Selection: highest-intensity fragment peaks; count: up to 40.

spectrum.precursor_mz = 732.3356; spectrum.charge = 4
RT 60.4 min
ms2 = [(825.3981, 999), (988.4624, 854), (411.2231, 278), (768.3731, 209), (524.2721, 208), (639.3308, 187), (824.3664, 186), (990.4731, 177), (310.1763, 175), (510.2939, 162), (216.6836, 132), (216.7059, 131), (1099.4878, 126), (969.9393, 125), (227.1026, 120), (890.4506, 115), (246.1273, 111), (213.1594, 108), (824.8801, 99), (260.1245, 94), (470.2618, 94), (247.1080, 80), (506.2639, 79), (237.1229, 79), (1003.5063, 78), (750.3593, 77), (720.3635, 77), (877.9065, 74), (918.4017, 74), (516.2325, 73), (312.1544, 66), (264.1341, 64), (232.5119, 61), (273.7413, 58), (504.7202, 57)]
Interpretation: SPPEISHGVVAHM(+15.99)SDSYQYGEEVTYK
Probability: 0.90
PTMs: oxidation on M13; Formula: C128H188N32O45S; Share of listed intensity explained: 69%; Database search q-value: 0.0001; Source protein: Complement factor H (CFH, P08603); Protein positions: 933-958; Neutral mass: 2925.313 Da; Order not shown by the fragments: S1-I5, S6-V10, A11-S16, Y17-Q18, Y25-K26
Ions assigned:
mz,ion
825.3981,y7
988.4624,y8
411.2231,y3
768.3731,y6
524.2721,b5
639.3308,y5
824.3664,b16^2
310.1763,y2
510.2939,y4
1099.4878,y9-NH3
969.9393,b18^2
227.1026,int PE
506.2639,b5-H2O
1003.5063,b10
750.3593,y6-H2O
264.1341,b3-H2O

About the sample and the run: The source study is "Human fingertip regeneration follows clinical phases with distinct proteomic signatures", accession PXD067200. Derived from Homo sapiens. Experimental condition: material: wound fluid; clinical group: fingertip amputation wound; treatment: silicone finger cap. The protease used was trypsin. Instrument for these spectra: Q Exactive HF.